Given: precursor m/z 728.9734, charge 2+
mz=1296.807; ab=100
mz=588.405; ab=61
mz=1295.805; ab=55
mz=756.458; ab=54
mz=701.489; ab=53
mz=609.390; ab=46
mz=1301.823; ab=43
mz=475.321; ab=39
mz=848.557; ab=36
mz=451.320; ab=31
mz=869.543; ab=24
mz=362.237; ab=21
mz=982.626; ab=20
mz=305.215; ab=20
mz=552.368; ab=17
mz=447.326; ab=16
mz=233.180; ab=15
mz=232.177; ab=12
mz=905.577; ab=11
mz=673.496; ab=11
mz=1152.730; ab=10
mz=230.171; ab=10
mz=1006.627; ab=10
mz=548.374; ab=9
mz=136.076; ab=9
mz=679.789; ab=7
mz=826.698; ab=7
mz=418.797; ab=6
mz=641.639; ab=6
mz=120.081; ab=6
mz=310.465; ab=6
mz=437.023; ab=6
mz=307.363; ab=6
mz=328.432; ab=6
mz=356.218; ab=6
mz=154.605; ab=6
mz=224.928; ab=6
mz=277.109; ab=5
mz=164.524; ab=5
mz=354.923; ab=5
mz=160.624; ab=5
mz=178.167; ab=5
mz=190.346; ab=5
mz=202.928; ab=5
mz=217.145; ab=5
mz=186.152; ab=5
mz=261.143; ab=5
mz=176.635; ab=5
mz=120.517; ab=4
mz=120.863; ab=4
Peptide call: [TMTpro]-IGILFASK[TMTpro] (favoured); or [TMTpro]-GIILFASK[TMTpro] (outside chance)
Observed mass: 1455.932 Da
Fragment annotation for the first candidate:
mz=1296.807; ab=100; label=unassigned
mz=588.405; ab=61; label=b3
mz=1295.805; ab=55; label=unassigned
mz=756.458; ab=54; label=y4
mz=701.489; ab=53; label=b4
mz=609.390; ab=46; label=y3
mz=1301.823; ab=43; label=unassigned
mz=475.321; ab=39; label=b2
mz=848.557; ab=36; label=b5
mz=451.320; ab=31; label=y1
mz=869.543; ab=24; label=y5
mz=362.237; ab=21; label=unassigned
mz=982.626; ab=20; label=y6
mz=305.215; ab=20; label=cleaved tag
mz=552.368; ab=17; label=unassigned
mz=447.326; ab=16; label=a2
mz=233.180; ab=15; label=unassigned
mz=232.177; ab=12; label=unassigned
mz=905.577; ab=11; label=unassigned
mz=673.496; ab=11; label=a4
mz=1152.730; ab=10; label=unassigned
mz=230.171; ab=10; label=unassigned
mz=1006.627; ab=10; label=b7
mz=548.374; ab=9; label=unassigned
mz=136.076; ab=9; label=unassigned
mz=679.789; ab=7; label=unassigned
mz=826.698; ab=7; label=unassigned
mz=418.797; ab=6; label=unassigned
mz=641.639; ab=6; label=unassigned
mz=120.081; ab=6; label=imm(F)
mz=310.465; ab=6; label=unassigned
mz=437.023; ab=6; label=unassigned
mz=307.363; ab=6; label=unassigned
mz=328.432; ab=6; label=unassigned
mz=356.218; ab=6; label=unassigned
mz=154.605; ab=6; label=unassigned
mz=224.928; ab=6; label=unassigned
mz=277.109; ab=5; label=unassigned
mz=164.524; ab=5; label=unassigned
mz=354.923; ab=5; label=unassigned
mz=160.624; ab=5; label=unassigned
mz=178.167; ab=5; label=unassigned
mz=190.346; ab=5; label=unassigned
mz=202.928; ab=5; label=unassigned
mz=217.145; ab=5; label=unassigned
mz=186.152; ab=5; label=unassigned
mz=261.143; ab=5; label=unassigned
mz=176.635; ab=5; label=unassigned
mz=120.517; ab=4; label=unassigned
mz=120.863; ab=4; label=unassigned

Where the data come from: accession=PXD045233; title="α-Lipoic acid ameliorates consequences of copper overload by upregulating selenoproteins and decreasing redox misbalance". The sample originates from Mus musculus. Recorded for this sample: strain: 3T3-L1; material: preadipocytes; method: TMTpro labelling, no fractionation. Cleaved with trypsin. MS/MS fragmentation: HCD.